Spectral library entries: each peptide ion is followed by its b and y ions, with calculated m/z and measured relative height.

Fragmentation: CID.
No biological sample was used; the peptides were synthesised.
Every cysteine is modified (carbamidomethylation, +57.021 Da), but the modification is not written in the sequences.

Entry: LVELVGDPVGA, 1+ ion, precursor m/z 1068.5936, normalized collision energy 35
342.202 30 b3
343.198 60 y4
455.286 110 b4
458.225 30 y5
515.246 90 y6
554.355 180 b5
611.376 40 b6
614.314 70 y7
726.403 619 b7
727.398 160 y8
823.456 120 b8
856.441 100 y9
922.524 999 b9
955.509 20 y10
979.546 290 b10

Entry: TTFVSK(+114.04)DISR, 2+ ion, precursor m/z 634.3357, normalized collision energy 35
203.103 20 b2
262.151 130 y2
350.171 100 b3
366.704 20 y5 2+
375.235 130 y3
410.220 60 y6 2+
447.222 20 b7 2+
449.239 80 b4
459.754 70 y7 2+
490.262 170 y4
503.764 110 b8 2+
533.288 999 y8 2+
536.271 60 b5
547.280 50 b9 2+
583.812 110 y9 2+
732.400 200 y5
778.409 90 b6
819.432 769 y6
893.436 80 b7
918.500 320 y7
1006.520 150 b8
1065.569 170 y8
1093.552 70 b9

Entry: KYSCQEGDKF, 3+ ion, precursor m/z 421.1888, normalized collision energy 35
166.086 80 y1
233.618 20 y4 2+
270.118 30 b4 2+
292.166 130 b2
294.181 30 y2
298.140 30 y5 2+
334.147 270 b5 2+
362.169 110 y6 2+
379.198 110 b3
398.668 709 b6 2+
409.208 599 y3
427.179 20 b7 2+
442.184 50 y7 2+
466.230 999 y4
484.693 80 b8 2+
485.700 170 y8 2+
539.228 230 b4
548.740 220 b9 2+
567.232 30 y9 2+
595.272 340 y5
667.287 90 b5
968.378 10 b8

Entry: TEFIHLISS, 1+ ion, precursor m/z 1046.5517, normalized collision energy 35
378.166 10 b3
491.250 20 b4
556.309 80 y5
628.309 130 b5
669.393 20 y6
741.393 619 b6
816.461 30 y7
854.477 999 b7
941.509 480 b8

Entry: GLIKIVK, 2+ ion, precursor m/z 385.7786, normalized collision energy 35
147.113 270 y1
171.113 180 b2
244.184 40 y4 2+
246.181 100 y2
284.197 170 b3
300.726 430 y5 2+
312.726 40 b6 2+
357.268 280 y6 2+
359.265 200 y3
412.292 60 b4
487.360 559 y4
525.376 180 b5
600.444 999 y5
624.444 629 b6

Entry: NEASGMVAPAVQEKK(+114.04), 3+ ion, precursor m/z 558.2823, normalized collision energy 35
244.093 170 b2
261.156 20 y1
315.130 80 b3
373.214 30 y5 2+
389.251 20 y2
402.162 40 b4
457.259 260 y7 2+
459.183 20 b5
492.777 120 y8 2+
518.293 40 y3
542.311 130 y9 2+
590.224 20 b6
607.832 40 y10 2+
636.342 190 y11 2+
646.352 70 y4
679.858 509 y12 2+
689.292 40 b7
706.846 60 b14 2+
715.377 999 y13 2+
745.420 40 y5
760.329 40 b8
779.898 160 y14 2+
816.457 10 y6
913.510 80 y7
928.419 20 b10
984.547 20 y8

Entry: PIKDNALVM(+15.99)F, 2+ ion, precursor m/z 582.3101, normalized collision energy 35
166.086 40 y1
211.144 60 b2
284.658 10 b5 2+
313.122 619 y2
339.239 50 b3
412.190 280 y3
426.253 60 b8 2+
454.266 110 b4
477.242 70 y8 2+
499.771 999 b9 2+
525.274 130 y4
568.309 100 b5
596.311 40 y5
639.346 210 b6
710.354 40 y6
752.430 400 b7
825.381 30 y7
851.499 949 b8
953.476 270 y8
998.534 180 b9
1066.560 20 y9

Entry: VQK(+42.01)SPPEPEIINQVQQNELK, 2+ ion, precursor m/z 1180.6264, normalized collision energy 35
398.240 30 b3
485.272 60 b4
503.282 20 y4
631.341 20 y5
759.400 60 y6
808.420 100 b7
841.441 10 y14 2+
858.468 50 y7
889.968 10 y15 2+
929.489 50 b16 2+
938.494 999 y16 2+
982.010 100 y17 2+
986.527 30 y8
1034.515 20 b9
1051.032 10 b18 2+
1067.063 110 y18 2+
1100.569 120 y9
1107.574 10 b19 2+
1131.092 10 y19 2+
1147.599 70 b10
1213.654 80 y10
1260.683 60 b11
1326.738 40 y11
1374.726 20 b12
1502.785 20 b13
1552.833 300 y13
1601.853 60 b14
1729.912 30 b15
1778.928 40 y15
1857.970 20 b16
1875.981 260 y16
1963.013 50 y17